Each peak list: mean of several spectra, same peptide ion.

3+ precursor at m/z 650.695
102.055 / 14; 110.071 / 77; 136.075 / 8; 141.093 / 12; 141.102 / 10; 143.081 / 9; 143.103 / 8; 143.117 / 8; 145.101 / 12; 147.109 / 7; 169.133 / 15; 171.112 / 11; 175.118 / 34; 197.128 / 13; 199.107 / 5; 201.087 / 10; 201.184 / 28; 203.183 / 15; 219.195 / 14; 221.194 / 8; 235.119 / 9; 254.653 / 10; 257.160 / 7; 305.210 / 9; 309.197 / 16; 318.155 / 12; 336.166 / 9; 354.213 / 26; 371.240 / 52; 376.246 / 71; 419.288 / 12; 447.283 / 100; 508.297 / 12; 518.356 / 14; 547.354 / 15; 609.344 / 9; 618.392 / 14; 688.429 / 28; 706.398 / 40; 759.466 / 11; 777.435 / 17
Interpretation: (+304.21)-AAVAAAEN(+0.98)GLAPTHPVR 99%
Calculated monoisotopic mass: 1949.0637 Da
Explained intensity: 79%
Bond coverage: 10 of 16
Protein: 14-3-3-like protein GF14 epsilon (GRF10, P48347)
Order taken from the database: V3-A5, E7-L10, P15-V16
Peak labels: 102.055 immonium E, 110.071 immonium H, 143.081 int(AA), 143.117 int(AV-CO), 169.133 int(PV-CO), 171.112 int(AV), 175.118 y1, 197.128 int(PV), 199.107 int(PT), 201.087 int(AE), 235.119 int(HP), 254.653 y4^2, 257.160 y2-NH3, 305.210 cleaved tag, 318.155 int(PTH-H2O), 336.166 int(PTH), 354.213 y3-NH3, 371.240 y3, 376.246 b1, 419.288 a2, 447.283 b2, 508.297 y4, 518.356 a3, 609.344 y5, 688.429 b5, 706.398 y6, 759.466 b6, 777.435 y7

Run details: The sample originates from Arabidopsis thaliana. Note that fragmentation was by HCD.